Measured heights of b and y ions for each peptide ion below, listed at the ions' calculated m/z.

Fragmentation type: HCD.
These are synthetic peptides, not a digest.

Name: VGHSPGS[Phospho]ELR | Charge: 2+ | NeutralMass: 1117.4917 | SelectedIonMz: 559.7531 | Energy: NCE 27
175.119  150 y1
288.203  270 y2
294.156  759 b3
381.188  999 b4
417.246  100 y3
472.697  300 b9++
481.708  709 y8++
738.318  779 y6
825.350  440 y7
944.387  40 b9

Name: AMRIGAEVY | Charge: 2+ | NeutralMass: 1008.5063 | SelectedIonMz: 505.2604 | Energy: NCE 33
182.081  360 y1
281.150  50 y2
359.186  40 b3
365.189  20 b7++
472.270  10 b4
529.292  20 b5
600.329  110 b6
729.371  999 b7
807.436  20 y7
828.440  220 b8

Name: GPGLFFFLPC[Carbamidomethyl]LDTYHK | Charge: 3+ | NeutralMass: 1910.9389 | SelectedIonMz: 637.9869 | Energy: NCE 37
147.113  110 y1
155.081  450 b2
212.103  689 b3
284.172  529 y2
325.187  150 b4
447.235  180 y3
468.716  30 y7++
472.255  180 b5
517.242  430 y8++
548.283  290 y4
573.784  30 y9++
619.324  270 b6
663.310  290 y5
766.392  140 b7
776.394  310 y6
879.476  70 b8
936.424  320 y7
1033.477  999 y8
1146.561  80 y9
1293.630  50 y10
1440.698  10 y11

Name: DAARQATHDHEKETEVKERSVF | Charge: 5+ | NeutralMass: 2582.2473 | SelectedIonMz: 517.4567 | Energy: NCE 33
166.086  999 y1
187.071  480 b2
207.608  20 b4++
258.108  20 b3
265.155  40 y2
271.638  100 b5++
307.156  60 b6++
357.680  30 b7++
368.504  30 b10+++
383.216  330 y6++
411.518  10 b11+++
414.210  110 b4
426.210  160 b8++
432.751  879 y7++
451.245  80 y11+++
454.217  170 b12+++
483.723  270 b9++
494.260  40 y12+++
497.231  100 b13+++
530.913  60 b14+++
539.946  350 y13+++
542.268  180 b5
547.796  320 y9++
552.253  220 b10++
573.928  160 b15+++
578.288  190 y14+++
606.950  40 b16+++
612.317  220 y10++
613.305  270 b6
616.774  170 b11++
623.974  350 y15+++
637.330  769 y5
657.657  180 y16+++
676.364  150 y11++
680.821  80 b12++
681.336  110 y17+++
714.353  110 b7
740.886  60 y12++
744.697  30 b19+++
765.425  390 y6
809.415  90 y13++
851.412  70 b8
860.388  40 b15++
864.494  100 y7
866.929  90 y14++
966.439  80 b9
993.536  30 y8
1094.584  30 y9

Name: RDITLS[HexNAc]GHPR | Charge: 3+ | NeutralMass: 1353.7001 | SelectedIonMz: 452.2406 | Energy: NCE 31
175.119  500 y1
272.135  330 b2
272.172  999 y2
385.219  180 b3
409.231  170 y3
466.252  240 y4
486.267  609 b4
599.351  150 b5

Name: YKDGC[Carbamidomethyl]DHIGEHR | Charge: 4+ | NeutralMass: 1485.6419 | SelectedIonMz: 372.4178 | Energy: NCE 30
156.593  60 y2++
175.119  340 y1
249.625  50 y4++
250.133  60 y6+++
292.166  30 b2
306.167  70 y5++
312.178  460 y2
341.819  40 y8+++
360.826  60 y9+++
374.696  230 y6++
407.193  20 b3
432.210  170 y7++
441.220  90 y3
441.867  60 y11+++
498.242  999 y4
512.225  150 y8++
540.736  240 y9++
598.249  250 y10++
611.326  390 y5
748.385  70 y6
863.412  30 y7

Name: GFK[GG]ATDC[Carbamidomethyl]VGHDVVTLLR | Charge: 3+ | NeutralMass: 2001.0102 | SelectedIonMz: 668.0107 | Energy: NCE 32
175.119  230 y1
205.097  50 b2
288.203  60 y2
401.287  50 y3
447.235  470 b3
476.782  110 y8++
502.335  170 y4
505.293  110 y9++
518.272  70 b4
554.827  60 y10++
601.403  170 y5
634.843  200 y11++
692.356  210 y12++
700.472  170 y6
734.347  60 b6
742.880  569 y13++
778.398  999 y14++
815.499  370 y7
899.467  230 y15++
952.557  160 y8
1009.579  470 y9
1108.647  80 y10

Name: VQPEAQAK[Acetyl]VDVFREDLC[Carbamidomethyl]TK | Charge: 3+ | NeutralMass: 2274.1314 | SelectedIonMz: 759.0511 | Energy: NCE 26
228.134  140 b2
521.275  20 y4
584.295  10 y9++
776.395  20 y12++
811.914  50 y13++
875.943  40 y14++
911.462  130 y15++
975.983  40 y16++
1024.510  999 y17++
1167.583  10 y9

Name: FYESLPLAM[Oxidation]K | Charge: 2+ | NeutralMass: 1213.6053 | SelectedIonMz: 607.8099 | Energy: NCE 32
147.113  30 y1
288.165  50 y5++
294.148  180 y2
311.139  380 b2
365.185  200 y3
440.182  70 b3
478.269  40 y4
527.214  40 b4
575.322  999 y5
688.406  110 y6
775.438  270 y7
904.481  370 y8
1067.544  60 y9

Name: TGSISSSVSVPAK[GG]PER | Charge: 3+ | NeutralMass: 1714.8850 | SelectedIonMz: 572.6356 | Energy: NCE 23
159.076  120 b2
175.119  10 y1
246.108  120 b3
322.180  10 y4++
359.193  50 b4
401.214  130 y3
406.225  999 y6++
446.225  20 b5
455.759  60 y7++
499.275  30 y8++
548.809  20 y9++
592.325  40 y10++
620.289  10 b7
635.841  80 y11++
643.352  30 y4
679.357  340 y12++
714.389  40 y5
719.357  20 b8
735.899  100 y13++
779.415  120 y14++
806.389  40 b9
807.926  40 y15++
811.442  699 y6
905.457  20 b10
910.510  30 y7
997.543  60 y8